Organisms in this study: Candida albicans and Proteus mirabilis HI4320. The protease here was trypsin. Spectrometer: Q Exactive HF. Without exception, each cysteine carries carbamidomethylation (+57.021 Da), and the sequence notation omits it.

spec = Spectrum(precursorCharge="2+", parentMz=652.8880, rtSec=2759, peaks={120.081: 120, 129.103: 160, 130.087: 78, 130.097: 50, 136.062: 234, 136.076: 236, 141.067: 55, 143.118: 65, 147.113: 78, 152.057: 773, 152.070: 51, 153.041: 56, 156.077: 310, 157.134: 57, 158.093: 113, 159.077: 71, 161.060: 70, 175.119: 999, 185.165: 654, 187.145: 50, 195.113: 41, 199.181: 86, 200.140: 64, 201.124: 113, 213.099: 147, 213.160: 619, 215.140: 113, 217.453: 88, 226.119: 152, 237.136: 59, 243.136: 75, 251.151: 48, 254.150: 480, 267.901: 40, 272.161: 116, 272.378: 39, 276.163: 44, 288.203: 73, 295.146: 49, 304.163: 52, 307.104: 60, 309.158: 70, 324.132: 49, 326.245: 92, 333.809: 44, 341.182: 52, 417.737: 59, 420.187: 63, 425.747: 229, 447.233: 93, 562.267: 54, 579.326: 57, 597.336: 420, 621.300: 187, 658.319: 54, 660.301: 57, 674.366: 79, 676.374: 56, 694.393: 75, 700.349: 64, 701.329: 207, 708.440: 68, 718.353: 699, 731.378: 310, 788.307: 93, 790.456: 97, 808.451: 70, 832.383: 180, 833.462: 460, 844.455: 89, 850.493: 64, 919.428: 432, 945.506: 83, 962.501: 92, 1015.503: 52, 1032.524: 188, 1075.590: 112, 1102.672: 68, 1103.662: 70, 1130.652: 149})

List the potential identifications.
LVIEPRPPVER, probability 0.99

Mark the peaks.
y1-NH3 = 158.093, y1 = 175.119, a2 = 185.165, b2 = 213.160, y2 = 304.163, b3 = 326.245, y7(2+) = 425.747, y5-H2O = 579.326, y5 = 597.336, internal PRPPVE = 676.374, b6 = 708.440, y7-NH3 = 833.462, y7 = 850.493, y8-NH3 = 962.501, y9-NH3 = 1075.590, b10 = 1130.652
Probably co-isolated: GTIISNPPYGER, charge 2, m/z 652.34; its peaks: b2 = 159.077, b3 = 272.161, y5 = 621.300, y6 = 718.353, y8 = 919.428